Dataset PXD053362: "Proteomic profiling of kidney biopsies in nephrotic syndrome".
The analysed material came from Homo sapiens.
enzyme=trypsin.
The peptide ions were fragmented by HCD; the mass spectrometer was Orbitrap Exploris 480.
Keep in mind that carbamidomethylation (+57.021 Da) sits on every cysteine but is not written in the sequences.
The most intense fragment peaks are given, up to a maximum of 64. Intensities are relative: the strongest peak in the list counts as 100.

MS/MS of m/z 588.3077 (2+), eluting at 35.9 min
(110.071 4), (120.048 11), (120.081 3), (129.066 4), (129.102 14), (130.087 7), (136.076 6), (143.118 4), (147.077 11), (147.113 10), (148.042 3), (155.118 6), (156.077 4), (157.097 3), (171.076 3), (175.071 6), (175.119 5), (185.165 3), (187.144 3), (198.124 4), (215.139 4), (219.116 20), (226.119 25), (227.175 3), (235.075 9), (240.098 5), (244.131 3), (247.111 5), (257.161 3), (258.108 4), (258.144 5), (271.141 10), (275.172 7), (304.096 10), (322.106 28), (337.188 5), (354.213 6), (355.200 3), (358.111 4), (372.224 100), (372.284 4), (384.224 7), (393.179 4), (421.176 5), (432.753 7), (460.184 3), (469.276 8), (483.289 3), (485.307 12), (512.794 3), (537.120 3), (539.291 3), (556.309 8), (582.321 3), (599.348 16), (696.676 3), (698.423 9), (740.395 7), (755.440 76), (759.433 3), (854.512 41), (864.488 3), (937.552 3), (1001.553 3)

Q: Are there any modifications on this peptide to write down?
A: Yes. Reportable: oxidation on M3.

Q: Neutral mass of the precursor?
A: 1174.601 Da. Working: subtract the proton mass 1.00728 from the m/z, then multiply by 2.

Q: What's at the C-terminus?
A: Lysine [K].

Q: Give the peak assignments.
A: y1 147.113, y2 275.172, y3 372.224, y4 485.307, y5 599.348, y6 698.423, y7 755.440, y8 854.512, y9 1001.553, b2 175.071, b3 322.106, b4 421.176, y1-H2O 129.102, y1-NH3 130.087, y2-H2O 257.161, y2-NH3 258.144, y3-H2O 354.213, y3-NH3 355.200, y5-NH3 582.321, y9-CH4SO 937.552, b3-CH4SO 258.108, b3-H2O 304.096, b5-H2O 460.184, b8-CH4SO 740.395, a2 147.077, a4 393.179, p-CH4SO++ 556.309, internal VG 157.097, internal PQ-CO 198.124, internal M(ox)V-CO 219.116, internal PQ 226.119, internal SM(ox) 235.075, internal M(ox)V 247.111, internal GVN 271.141, internal GVNL 384.224

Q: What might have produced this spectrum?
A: SSM(ox)VGVNLPQK
Posterior probability: 0.99

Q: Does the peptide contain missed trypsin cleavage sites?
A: No missed cleavages.